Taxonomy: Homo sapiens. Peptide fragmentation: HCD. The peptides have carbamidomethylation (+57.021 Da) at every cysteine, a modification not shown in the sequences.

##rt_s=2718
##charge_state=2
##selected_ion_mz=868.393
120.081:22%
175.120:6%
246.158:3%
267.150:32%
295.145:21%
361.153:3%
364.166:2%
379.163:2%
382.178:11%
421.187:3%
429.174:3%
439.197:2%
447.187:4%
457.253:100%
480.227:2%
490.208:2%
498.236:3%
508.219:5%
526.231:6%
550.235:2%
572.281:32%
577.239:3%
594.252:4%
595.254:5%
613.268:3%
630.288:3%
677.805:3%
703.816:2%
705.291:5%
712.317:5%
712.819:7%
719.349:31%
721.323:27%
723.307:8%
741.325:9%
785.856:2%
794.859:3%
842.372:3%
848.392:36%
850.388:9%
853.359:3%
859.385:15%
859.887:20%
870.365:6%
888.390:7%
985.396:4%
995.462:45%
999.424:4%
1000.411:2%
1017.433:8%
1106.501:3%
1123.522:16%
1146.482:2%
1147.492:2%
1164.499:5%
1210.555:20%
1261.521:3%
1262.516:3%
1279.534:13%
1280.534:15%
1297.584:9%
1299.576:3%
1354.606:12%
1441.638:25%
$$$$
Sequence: FFSGSSQFEFDPNAR
Conf.: high
Not ruled out: none found
Mods: none
Calculated mass: 1734.7638 Da
Backbone bonds with an ion: 13 of 14
Protein's organism: Homo sapiens
Measured neutral mass: 1734.771 Da
Order taken from the database: P12-N13
Peaks accounted for:
  457.253 y4
  995.462 y8
  848.392 y7
  572.281 y5
  267.150 a2
  719.349 y6
  721.323 y13++
  1441.638 y13
  120.081 imm(F)
  295.145 b2
  859.887 parent-NH3++
  1210.555 y10
  1123.522 y9
  859.385 parent-H2O++
  1280.534 b11 isotope
  1279.534 b11
  1354.606 y12
  382.178 b3
  1297.584 y11
  741.325 b7
  723.307 b7-H2O
  1017.433 b9
  888.390 b8
  712.819 y13-H2O++ isotope
  175.120 y1
  526.231 b5
  595.254 b6-H2O
  508.219 b5-H2O
  712.317 y13-H2O++
  1164.499 b10
  999.424 b9-H2O
  246.158 y2
  794.859 y14++
  1262.516 b11-H2O isotope
  1261.521 b11-H2O
  498.236 y8++
  677.805 y12++
  613.268 b6
  421.187 b4-H2O
  1106.501 y9-NH3
  439.197 b4
  1000.411 b9-NH3
  379.163 internal-FSGS
  364.166 b3-H2O
  785.856 y14-H2O++